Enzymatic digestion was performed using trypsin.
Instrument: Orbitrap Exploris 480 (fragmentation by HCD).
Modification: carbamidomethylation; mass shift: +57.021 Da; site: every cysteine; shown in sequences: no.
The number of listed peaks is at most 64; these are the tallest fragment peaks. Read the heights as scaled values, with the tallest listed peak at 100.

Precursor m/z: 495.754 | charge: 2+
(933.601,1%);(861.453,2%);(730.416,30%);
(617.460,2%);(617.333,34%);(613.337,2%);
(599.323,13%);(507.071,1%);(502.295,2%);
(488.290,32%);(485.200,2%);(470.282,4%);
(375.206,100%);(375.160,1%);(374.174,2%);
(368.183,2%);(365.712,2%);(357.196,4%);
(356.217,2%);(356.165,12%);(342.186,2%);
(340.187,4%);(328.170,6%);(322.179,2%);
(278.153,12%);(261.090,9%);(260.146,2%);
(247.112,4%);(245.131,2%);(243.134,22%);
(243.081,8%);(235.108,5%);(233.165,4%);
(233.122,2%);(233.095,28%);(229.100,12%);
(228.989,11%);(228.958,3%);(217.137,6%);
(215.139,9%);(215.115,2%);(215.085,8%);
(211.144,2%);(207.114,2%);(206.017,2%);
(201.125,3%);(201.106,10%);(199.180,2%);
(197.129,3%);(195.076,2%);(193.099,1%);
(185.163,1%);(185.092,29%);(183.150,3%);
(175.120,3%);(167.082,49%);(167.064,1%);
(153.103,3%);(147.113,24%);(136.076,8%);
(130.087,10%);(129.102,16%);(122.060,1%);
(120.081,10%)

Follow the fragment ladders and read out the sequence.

The precursor's neutral mass is 989.493 Da, given m/z 495.754 and charge 2+.

In the y series, reading runs from the C-terminus and begins at water plus a proton (19.018):
y1 147.113: +128.095 = K
y2 278.153: +131.040 = M
y3 375.206: +97.053 = P
y4 488.290: +113.084 = L/I
y5 617.333: +129.043 = E
y6 730.416: +113.083 = L/I
y7 861.453: +131.037 = M
Difference between MH+ and the last y ion: 129.05 = E

b ladder, read from the N-terminal end, beginning with a proton (1.007):
b2 261.090: +260.083 = perhaps E + M (order unknown)
b3 374.174: +113.084 = L/I

Assigned peptide EMIELPMK, theoretical mass 989.493 Da. The ladders do not distinguish L from I.

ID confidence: 99%
Identified fragments:
y1-H2O	129.10
y1-NH3	130.09
y1	147.11
internal LP-CO	183.15
internal PM-CO	201.11
internal LP	211.14
internal IE-CO	215.14
internal MI-CO	217.14
internal PM	229.10
a2	233.10
b2-H2O	243.08
internal IE	243.13
internal MI	245.13
b2	261.09
y2	278.15
internal ELP	340.19
internal LPM	342.19
b3-H2O	356.17
internal IEL	356.22
y6-NH3 2+	357.20
y6 2+	365.71
b3	374.17
y3	375.21
y4-H2O	470.28
y4	488.29
y5-H2O	599.32
y5	617.33
y6	730.42
y7	861.45